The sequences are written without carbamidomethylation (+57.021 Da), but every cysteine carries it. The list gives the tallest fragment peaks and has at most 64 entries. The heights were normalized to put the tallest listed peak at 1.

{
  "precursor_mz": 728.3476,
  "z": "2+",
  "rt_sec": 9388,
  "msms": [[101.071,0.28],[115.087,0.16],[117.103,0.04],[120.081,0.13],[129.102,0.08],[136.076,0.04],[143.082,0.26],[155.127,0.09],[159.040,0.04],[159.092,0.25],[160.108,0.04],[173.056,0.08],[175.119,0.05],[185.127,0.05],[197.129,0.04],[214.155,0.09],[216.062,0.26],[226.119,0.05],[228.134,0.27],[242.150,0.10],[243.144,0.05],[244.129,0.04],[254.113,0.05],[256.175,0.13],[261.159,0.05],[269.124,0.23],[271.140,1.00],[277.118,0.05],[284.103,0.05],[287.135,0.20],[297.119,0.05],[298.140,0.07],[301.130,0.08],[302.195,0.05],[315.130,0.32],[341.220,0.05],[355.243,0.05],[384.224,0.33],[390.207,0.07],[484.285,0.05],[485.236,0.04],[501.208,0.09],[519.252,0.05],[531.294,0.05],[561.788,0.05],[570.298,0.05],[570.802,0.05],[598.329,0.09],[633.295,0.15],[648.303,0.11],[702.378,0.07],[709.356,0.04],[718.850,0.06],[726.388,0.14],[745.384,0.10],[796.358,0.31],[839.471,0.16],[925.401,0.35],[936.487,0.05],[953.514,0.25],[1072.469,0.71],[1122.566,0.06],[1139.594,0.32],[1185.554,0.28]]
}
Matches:
1. [Carbamyl]-VQIFEYNENTR (99%)
Modified residues: carbamylation on the N-terminus
Formula: C63H94N18O22
Theoretical neutral mass: 1454.6790 Da
Explained intensity: 52%
Backbone bonds with an ion: 9 of 10
Identified fragments: imm. Q = 101.071 | a1 = 115.087 | imm. F = 120.081 | imm. Y = 136.076 | b1 = 143.082 | y1 = 175.119 | int QI-CO = 214.155 | int QI = 242.150 | a2 = 243.144 | b2-NH3 = 254.113 | int IF = 261.159 | b2 = 271.140 | int FE = 277.118 | b3 = 384.224 | y3 = 390.207 | y4 = 519.252 | b4 = 531.294 | y5 = 633.295 | y10-H2O(2+) = 648.303 | y6 = 796.358 | y7 = 925.401 | y8 = 1072.469 | y9 = 1185.554

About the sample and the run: The sample originates from Homo sapiens. Experimental condition: material: cells; strain: 143B.TK- and its rho0 derivative (mixed); method: SILAC labelling, Q Exactive; silac mix: rho0 cells versus parental 143B.TK- cells. The proteins underwent trypsin digestion. Fragmentation was carried out by HCD.